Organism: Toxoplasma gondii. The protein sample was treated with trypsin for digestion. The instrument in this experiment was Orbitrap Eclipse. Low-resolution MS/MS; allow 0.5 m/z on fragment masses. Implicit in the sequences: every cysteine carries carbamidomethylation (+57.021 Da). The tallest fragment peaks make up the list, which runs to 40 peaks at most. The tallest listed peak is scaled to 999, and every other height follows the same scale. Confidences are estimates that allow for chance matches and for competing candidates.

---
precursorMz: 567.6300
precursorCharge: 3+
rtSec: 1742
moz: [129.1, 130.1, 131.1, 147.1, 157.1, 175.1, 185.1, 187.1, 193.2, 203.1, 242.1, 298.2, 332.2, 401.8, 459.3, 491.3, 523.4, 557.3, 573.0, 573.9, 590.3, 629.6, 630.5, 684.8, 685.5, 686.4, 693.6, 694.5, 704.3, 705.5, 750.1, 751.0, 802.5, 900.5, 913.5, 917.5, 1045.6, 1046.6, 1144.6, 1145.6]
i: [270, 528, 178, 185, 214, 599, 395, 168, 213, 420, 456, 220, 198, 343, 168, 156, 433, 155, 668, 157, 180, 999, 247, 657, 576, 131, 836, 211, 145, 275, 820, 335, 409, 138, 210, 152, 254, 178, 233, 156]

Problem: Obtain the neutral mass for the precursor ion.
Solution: A neutral mass of 1699.868 Da follows from (m/z − 1.00728) × 3.

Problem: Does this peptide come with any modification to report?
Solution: None.

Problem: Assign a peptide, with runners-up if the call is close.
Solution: TTLQLVQGRPCDNAK
Match confidence: 0.99

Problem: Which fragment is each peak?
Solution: 147.1 y1, 332.2 y3, 704.3 y6, 917.5 y8, 459.3 y8^2, 1045.6 y9, 523.4 y9^2, 1144.6 y10, 573.0 y10^2, 629.6 y11^2, 693.6 y12^2, 750.1 y13^2, 203.1 b2, 557.3 b5, 685.5 b12^2, 129.1 y1-18, 590.3 y5-17, 900.5 y8-17, 185.1 b2-18, 298.2 b3-18, 175.1 a2, 1046.6 y9 13C, 1145.6 y10 13C

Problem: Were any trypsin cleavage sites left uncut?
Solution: No site was missed.

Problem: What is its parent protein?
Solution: Uncharacterized protein (TGME49_239300, S8GG84), residues 561 to 575.